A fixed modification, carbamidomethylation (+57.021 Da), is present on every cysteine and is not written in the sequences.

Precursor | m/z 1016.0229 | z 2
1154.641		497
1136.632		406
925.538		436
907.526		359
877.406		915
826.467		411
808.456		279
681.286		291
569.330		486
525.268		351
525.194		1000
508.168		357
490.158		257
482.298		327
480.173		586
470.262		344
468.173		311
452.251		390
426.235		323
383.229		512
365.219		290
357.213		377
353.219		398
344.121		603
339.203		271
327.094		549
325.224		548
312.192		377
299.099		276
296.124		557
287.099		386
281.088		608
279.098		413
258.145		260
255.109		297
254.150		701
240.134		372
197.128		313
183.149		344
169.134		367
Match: EKVSPITAVGATPVGVGN[Deamidated]GNY (prob. 85%)
Chemical formula: C89H143N23O31 | Precursor error: -0.4 ppm | Share of listed intensity explained: 71% | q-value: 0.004 | From protein: Probable delta-1-pyrroline-5-carboxylate synthase (alh-13, P54889) | Neutral mass: 2030.031 Da | Stretches of unproven order: E1-K2, S4-A8, G10-T12, P13-V14, G15-V16, N18-G19, N20-Y21
Fragment matches: 169.134: internal PV-CO; 197.128: internal PV; 240.134: b2-H2O; 254.150: internal PVG; 258.145: b2; 279.098: y2-NH3; 287.099: internal N[Deamidated]GN; 296.124: y2; 312.192: internal PIT; 339.203: b3-H2O; 344.121: internal GN[Deamidated]GN; 353.219: internal PVGV; 357.213: b3; 383.229: internal PITA; 426.235: b4-H2O; 468.173: y4; 482.298: internal PITAV; 508.168: y5-NH3; 525.194: y5; 525.268: internal PVGVGN[Deamidated]; 681.286: y7; 808.456: b8-H2O; 826.467: b8; 877.406: y9; 907.526: b9-H2O; 925.538: b9; 1136.632: b12-H2O; 1154.641: b12

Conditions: Source organism: Caenorhabditis elegans. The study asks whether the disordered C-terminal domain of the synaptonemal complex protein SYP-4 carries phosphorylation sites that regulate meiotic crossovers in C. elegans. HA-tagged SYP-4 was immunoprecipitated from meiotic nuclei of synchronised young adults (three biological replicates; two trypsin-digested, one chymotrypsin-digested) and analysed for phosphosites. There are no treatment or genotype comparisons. Recorded for this sample: strain: syp-4::ha(ie29); gfp::cosa-1(meIs8); genotype: HA-tagged SYP-4, GFP-tagged COSA-1; material: meiotic nuclei from germline; time: young adult (48 hours after L1); medium: peptone-enriched nematode growth medium with E. coli OP50; treatment: bait: anti-HA antibody (SYP-4::HA); extract: anti-HA immunoprecipitation, in-gel digestion. Proteolysis was carried out with chymotrypsin.